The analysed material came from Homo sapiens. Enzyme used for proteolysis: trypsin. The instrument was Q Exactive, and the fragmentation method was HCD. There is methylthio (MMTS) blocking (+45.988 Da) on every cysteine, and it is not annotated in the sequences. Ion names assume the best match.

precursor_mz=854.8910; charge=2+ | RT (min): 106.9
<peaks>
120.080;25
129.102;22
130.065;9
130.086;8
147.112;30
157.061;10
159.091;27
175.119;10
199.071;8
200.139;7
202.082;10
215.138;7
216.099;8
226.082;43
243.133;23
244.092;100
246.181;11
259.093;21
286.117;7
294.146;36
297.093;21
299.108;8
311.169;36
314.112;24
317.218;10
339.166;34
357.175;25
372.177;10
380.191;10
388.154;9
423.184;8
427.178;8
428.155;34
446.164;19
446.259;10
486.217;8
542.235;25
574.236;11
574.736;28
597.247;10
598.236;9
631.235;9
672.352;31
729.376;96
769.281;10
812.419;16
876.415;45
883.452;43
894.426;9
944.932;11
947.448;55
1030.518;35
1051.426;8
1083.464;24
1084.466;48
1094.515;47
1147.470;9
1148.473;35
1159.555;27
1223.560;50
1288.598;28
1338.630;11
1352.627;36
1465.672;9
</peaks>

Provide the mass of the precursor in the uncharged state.
The expression (m/z − 1.00728) × 2 evaluates to 1707.767 Da.

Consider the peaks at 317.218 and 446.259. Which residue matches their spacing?
They sit 129.041 apart, and that matches glutamate (E) (residue mass 129.043).

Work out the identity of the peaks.
147.112 = y1 +K | 246.181 = y2 +V | 317.218 = y3 +A | 446.259 = y4 +E | 672.352 = y6 +PE | 729.376 = y7 +G | 876.415 = y8 +M(+15.99) | 947.448 = y9 +A | 1094.515 = y10 +F | 1223.560 = y11 +E | 1465.672 = y13 +IE | 244.092 = b2 +EN | 357.175 = b3 +I | 486.217 = b4 +E | 129.102 = y1-18 | 130.086 = y1-17 | 883.452 = y9-64 | 1030.518 = y10-64 | 1159.555 = y11-64 | 1288.598 = y12-64 | 226.082 = b2-18 | 339.166 = b3-18 | 597.247 = b5-18 | 598.236 = b5-17 | 216.099 = a2 | 215.138 = internal IE-28 | 243.133 = internal IE | 259.093 = internal EE | 372.177 = internal IEE | 427.178 = internal PEEA | 120.080 = immonium F

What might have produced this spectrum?
ENIEEFAM(+15.99)GPEEAVK
Chance of being right: 99%

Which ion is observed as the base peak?
m/z 244.092: b2, the first 2 residues (EN), charge 1+.

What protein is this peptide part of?
Armadillo repeat-containing protein 6 (ARMC6, Q6NXE6), residues 42 to 56.

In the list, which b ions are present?
b2, b3 and b4.

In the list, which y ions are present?
y1, y2, y3, y4, y6, y7, y8, y9, y10, y11 and y13.